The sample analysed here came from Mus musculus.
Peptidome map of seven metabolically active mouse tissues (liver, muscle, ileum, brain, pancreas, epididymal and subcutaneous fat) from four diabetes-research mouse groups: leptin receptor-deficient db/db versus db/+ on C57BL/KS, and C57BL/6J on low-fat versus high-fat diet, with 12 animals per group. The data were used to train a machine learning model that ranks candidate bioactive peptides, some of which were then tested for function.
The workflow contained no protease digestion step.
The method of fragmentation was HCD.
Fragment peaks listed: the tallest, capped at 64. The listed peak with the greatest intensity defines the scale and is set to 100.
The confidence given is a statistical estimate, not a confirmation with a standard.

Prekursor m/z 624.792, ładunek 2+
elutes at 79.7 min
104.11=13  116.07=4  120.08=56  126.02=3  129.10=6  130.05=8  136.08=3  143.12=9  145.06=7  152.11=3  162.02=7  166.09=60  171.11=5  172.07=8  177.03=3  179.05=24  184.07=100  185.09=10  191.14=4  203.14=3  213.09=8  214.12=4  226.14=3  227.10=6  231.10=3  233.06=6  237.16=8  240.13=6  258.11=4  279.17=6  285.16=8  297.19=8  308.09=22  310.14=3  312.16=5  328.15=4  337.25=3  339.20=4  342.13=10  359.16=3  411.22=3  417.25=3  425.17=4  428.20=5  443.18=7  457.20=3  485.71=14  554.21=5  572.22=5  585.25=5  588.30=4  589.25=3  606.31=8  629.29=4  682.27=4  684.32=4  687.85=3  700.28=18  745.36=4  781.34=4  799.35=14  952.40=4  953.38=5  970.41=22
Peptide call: DPETEQVNGLF (0.99)
Modified residues: none
Molecular formula: C54H81N13O21
Share of listed intensity explained: 44%
Bonds covered: 8 of 10
From protein: C-1-tetrahydrofolate synthase, cytoplasmic (Mthfd1, Q922D8)
Location: 925-935
Taxon: Mus musculus
Observed mass: 1247.569 Da
Order not fixed by the main ion series: D1-P2, N8-G9
What each peak is:
166.09	y1 +F
279.17	y2 +L
213.09	b2 +DP
342.13	b3 +E
443.18	b4 +T
572.22	b5 +E
700.28	b6 +Q
799.35	b7 +V
970.41	b9 +NG
425.17	b4-H2O
554.21	b5-H2O
682.27	b6-H2O
781.34	b7-H2O
952.40	b9-H2O
953.38	b9-NH3
185.09	a2
285.16	internal NGL
310.14	internal PET-H2O
328.15	internal PET
359.16	internal TEQ
457.20	internal PETE
585.25	internal PETEQ
684.32	internal PETEQV
120.08	imm(F)